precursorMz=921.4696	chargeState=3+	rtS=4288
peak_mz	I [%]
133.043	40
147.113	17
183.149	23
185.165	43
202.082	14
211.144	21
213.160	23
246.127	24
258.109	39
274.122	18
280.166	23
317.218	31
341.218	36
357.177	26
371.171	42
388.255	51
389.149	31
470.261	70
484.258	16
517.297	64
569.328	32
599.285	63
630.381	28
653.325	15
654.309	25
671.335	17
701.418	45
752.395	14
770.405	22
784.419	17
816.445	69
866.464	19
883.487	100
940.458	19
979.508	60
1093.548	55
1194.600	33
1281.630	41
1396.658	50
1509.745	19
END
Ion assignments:
147.113,y1 +K
317.218,y3 +GL
388.255,y4 +A
517.297,y5 +E
630.381,y6 +I
701.418,y7 +A
816.445,y8 +D
979.508,y9 +Y
1093.548,y10 +N
1194.600,y11 +T
1281.630,y12 +S
1396.658,y13 +D
1509.745,y14 +L
940.458,y17++ +PLC[+57.0215]
213.160,b2 +VI
341.218,b3 +Q
470.261,b4 +E
569.328,b5 +V
770.405,b7 +SN
883.487,b8 +L
752.395,b7-H2O
866.464,b8-NH3
185.165,a2
183.149,int. LP-CO
202.082,int. SN
211.144,int. LP
246.127,int. LC[+57.0215]-CO
258.109,int. QE
274.122,int. LC[+57.0215]
357.177,int. QEV
371.171,int. PLC[+57.0215]
389.149,int. C[+57.0215]LD
484.258,int. LPLC[+57.0215]
599.285,int. PLC[+57.0215]LD
133.043,imm(C(cam))
Candidates:
1. VIQEVSNLPLC[+57.0215]LDSTNYDAIEAGLK, probability 0.99
Modifications: carbamidomethylation on C11
Mass error: +0.9 ppm
Share of listed intensity explained: 93%
Cleavages seen: 19 of 24

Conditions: The proteins had been digested by trypsin. Instrument: Orbitrap Exploris 480 (fragmentation by HCD).